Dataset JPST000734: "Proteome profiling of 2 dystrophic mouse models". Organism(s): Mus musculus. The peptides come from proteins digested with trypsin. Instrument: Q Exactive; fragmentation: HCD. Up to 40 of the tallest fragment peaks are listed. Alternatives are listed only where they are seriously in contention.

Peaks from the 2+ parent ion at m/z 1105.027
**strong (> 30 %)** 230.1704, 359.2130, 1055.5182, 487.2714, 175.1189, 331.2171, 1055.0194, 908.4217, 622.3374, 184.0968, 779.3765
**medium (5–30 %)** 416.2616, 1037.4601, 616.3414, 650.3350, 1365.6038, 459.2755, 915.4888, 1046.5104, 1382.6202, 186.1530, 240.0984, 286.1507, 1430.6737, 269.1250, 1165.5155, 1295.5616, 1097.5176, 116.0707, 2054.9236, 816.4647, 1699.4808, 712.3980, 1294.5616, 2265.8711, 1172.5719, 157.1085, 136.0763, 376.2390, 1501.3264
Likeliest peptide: (+229.16)-EQYEEEQEAK(+100.02)AELQR - good, 90%
Formula: C90[13C]4H146N23[15N]O37
Matched intensity: 70%
Backbone bonds with an ion: 12 of 14
Observed mass: 2208.039 Da
Stretches of unproven order: A11-E12, L13-Q14
Fragment assignments: [(175.1189, "y1"), (416.2616, "y3"), (616.3414, "y5"), (915.4888, "y7"), (1430.6737, "y11"), (359.2130, "b1"), (487.2714, "b2"), (650.3350, "b3"), (779.3765, "b4"), (908.4217, "b5"), (1037.4601, "b6"), (1165.5155, "b7"), (1294.5616, "b8"), (1365.6038, "b9"), (157.1085, "y1-H2O"), (286.1507, "y2-NH3"), (331.2171, "a1"), (459.2755, "a2"), (622.3374, "a3"), (136.0763, "Imm-Y"), (230.1704, "intact tag"), (1295.5616, "b8 isotope")]